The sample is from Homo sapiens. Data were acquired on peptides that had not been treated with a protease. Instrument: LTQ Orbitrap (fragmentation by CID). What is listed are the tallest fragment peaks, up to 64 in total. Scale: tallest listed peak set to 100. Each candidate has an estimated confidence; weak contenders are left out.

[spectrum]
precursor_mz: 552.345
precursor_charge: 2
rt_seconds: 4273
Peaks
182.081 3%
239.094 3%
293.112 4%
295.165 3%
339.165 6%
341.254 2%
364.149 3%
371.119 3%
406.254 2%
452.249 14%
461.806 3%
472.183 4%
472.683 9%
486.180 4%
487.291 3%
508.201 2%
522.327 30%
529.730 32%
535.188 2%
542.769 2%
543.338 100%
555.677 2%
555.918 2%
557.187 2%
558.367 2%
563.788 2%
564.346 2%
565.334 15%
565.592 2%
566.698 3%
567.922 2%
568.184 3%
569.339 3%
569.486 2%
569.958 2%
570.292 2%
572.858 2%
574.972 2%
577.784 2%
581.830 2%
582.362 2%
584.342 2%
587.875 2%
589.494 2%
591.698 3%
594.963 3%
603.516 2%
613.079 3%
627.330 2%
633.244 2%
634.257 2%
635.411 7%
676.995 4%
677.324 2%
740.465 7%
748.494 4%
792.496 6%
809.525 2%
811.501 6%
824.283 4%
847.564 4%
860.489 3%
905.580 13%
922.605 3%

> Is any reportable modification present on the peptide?
Modifications to report: none.

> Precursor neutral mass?
A neutral mass of 1102.675 Da follows from (m/z − 1.00728) × 2.

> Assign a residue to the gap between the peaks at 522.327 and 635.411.
The match is leucine or isoleucine (L/I): gap 113.084, residue mass 113.084.

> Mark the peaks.
| m/z | ion |
|---|---|
| 182.081 | y1 |
| 295.165 | y2 |
| 522.327 | y4 |
| 635.411 | y5 |
| 748.494 | y6 |
| 847.564 | y7 |
| 582.362 | b5 |
| 809.525 | b7 |
| 922.605 | b8 |
| 461.806 | b8++ |
| 339.165 | b3-NH3 |
| 452.249 | b4-NH3 |
| 564.346 | b5-H2O |
| 565.334 | b5-NH3 |
| 792.496 | b7-NH3 |
| 905.580 | b8-NH3 |
| 543.338 | prec-H2O++ |
| 341.254 | int LKV |

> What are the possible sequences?
QQVLLKVLY (0.99)

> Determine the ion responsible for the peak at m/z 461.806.
m/z 461.806 = b8++; the first 8 residues (QQVLLKVL), charge 2+.

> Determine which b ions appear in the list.
b5, b7 and b8.